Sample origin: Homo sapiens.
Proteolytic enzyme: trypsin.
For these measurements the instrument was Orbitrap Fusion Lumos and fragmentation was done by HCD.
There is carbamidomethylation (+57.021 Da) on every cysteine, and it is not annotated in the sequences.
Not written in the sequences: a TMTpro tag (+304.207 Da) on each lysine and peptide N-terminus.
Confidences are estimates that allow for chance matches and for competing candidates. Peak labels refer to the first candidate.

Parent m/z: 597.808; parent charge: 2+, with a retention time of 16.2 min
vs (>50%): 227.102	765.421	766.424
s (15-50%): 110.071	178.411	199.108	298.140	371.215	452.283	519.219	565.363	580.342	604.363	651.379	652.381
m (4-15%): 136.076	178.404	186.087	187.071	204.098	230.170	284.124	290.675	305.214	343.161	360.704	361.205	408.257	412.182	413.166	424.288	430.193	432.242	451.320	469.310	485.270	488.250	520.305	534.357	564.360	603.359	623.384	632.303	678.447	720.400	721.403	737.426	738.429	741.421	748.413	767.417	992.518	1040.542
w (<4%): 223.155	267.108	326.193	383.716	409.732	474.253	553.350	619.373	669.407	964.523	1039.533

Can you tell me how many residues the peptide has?
Residue count: 8.

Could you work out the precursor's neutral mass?
1193.601 Da, calculated as (m/z − 1.00728) × 2.

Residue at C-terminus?
Asparagine, written N.

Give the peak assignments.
{"186.09": "y2-H2O", "187.07": "y2-NH3", "204.10": "y2", "298.14": "int(PEA)", "305.21": "intact tag", "412.18": "y4-H2O", "413.17": "y4-NH3", "424.29": "a1", "430.19": "y4", "452.28": "b1", "580.34": "b2", "623.38": "a3", "651.38": "b3", "737.43": "a4", "765.42": "b4"}

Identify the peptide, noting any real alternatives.
1. FQANPEAN (probable, 95%)

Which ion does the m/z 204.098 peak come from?
What appears at m/z 204.098 is y2, namely the last 2 residues (AN), charge 1+.

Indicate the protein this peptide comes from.
tRNA (guanine(26)-N(2))-dimethyltransferase (TRMT1, Q9NXH9), residues 551 to 558.

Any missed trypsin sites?
Count: 0.

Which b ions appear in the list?
b1, b2, b3 and b4.